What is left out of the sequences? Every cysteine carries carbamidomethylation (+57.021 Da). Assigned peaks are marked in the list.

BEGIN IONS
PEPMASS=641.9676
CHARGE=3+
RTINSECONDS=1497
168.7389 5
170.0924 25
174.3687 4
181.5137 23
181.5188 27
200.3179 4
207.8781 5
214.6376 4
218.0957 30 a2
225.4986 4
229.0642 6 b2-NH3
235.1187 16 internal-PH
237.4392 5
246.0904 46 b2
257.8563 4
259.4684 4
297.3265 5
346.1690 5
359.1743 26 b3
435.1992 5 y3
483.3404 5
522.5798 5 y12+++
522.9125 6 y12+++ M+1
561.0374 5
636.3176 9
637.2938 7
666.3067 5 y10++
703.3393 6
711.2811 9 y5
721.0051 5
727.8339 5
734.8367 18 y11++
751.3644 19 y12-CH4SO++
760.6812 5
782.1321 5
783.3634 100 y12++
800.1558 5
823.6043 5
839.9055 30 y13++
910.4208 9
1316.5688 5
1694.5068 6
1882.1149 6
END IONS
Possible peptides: {"NMLPHLHEQLEM(ox)CQK": "90%"}
Modifications: oxidation on M12 | Chemical formula: C80H130N24O25S3 | Calculated monoisotopic mass: 1922.8801 Da | Precursor mass error: +0.4 ppm | Protein match: Dynein gamma chain, flagellar outer arm (ODA2, Q39575) | Location: 1527-1541 | Protein's organism: Chlamydomonas reinhardtii | Observed mass: 1922.881 Da | Order not shown by the fragments: N1-M2, L6-L10, E11-M12, C13-K15

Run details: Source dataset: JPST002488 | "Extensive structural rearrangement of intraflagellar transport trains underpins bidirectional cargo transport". The analysed material came from Chlamydomonas reinhardtii. Sample conditions: strain: CC-4422 (dhc1b-3, mt+); genotype: dhc1b-3 temperature-sensitive dynein-2 heavy chain mutant; material: cilia; treatment: 34 °C for 10 hours, in situ DSSO cross-linking; medium: Tris-acetate-phosphate (TAP); extract: DSSO cross-linked peptides, size exclusion chromatography fraction; fraction: SEC C4. Proteolysis was carried out with trypsin. Acquisition was done on Orbitrap Eclipse.